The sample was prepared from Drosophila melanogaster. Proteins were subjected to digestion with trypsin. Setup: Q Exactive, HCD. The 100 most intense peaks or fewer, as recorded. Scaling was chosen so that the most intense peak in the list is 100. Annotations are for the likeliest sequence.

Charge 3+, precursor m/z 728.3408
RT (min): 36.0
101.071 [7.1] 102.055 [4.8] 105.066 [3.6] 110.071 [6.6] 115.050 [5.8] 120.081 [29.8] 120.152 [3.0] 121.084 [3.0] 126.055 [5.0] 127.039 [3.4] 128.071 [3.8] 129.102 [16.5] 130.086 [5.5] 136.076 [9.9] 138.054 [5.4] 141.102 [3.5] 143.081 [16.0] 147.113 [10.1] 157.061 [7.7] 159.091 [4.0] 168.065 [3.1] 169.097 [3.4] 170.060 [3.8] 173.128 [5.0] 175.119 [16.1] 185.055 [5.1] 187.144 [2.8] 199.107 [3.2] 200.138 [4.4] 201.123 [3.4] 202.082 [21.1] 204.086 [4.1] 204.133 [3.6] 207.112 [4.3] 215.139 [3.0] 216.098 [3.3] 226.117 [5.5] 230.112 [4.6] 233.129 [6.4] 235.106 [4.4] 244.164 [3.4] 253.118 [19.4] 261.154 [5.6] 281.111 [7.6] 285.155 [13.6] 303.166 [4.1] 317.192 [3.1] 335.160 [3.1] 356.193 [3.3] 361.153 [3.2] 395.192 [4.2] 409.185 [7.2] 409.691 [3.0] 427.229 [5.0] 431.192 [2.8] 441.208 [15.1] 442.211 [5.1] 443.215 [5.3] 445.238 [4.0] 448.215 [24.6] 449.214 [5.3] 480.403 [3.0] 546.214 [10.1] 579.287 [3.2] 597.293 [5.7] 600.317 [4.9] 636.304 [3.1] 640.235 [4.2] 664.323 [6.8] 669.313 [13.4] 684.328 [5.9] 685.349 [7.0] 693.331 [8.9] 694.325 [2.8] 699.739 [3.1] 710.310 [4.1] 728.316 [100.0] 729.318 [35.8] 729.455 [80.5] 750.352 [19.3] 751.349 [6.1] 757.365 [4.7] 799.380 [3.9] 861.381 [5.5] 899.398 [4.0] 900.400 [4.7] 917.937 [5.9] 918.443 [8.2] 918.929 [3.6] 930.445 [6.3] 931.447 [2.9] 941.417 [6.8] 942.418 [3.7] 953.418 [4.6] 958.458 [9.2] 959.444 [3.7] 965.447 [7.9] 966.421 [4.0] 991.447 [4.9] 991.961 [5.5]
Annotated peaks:
101.071	Imm-Q
120.081	Imm-F
121.084	Imm-F 13C
129.102	y1-H2O
130.086	y1-NH3
136.076	Imm-Y
147.113	y1
185.055	b2-NH3
202.082	b2
233.129	y4(2+)
261.154	y2
431.192	y10-NH3(2+)
448.215	y4-NH3
449.214	y4-NH3 13C
579.287	y6
636.304	y7
693.331	y8
750.352	y9
751.349	y9 13C
861.381	y10-NH3
917.937	y19(2+)
918.443	y19(2+) 13C
941.417	b9-NH3
942.418	b9-NH3 13C
953.418	b20-NH3(2+)
958.458	b9
965.447	y11
991.447	y20(2+)
Rank 1: SNFGNNRPAPYSQGGGGGGFNK
Assignment confidence: 99%
Other candidates: n/a
Modifications: none
Mass error: +3.0 ppm
Backbone bonds with an ion: 11 of 21
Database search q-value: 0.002
Source protein: Heterogeneous nuclear ribonucleoprotein 87F (Hrb87F, P48810)
Location: 332-353
Protein's organism: Drosophila melanogaster
Measured neutral mass: 2182.001 Da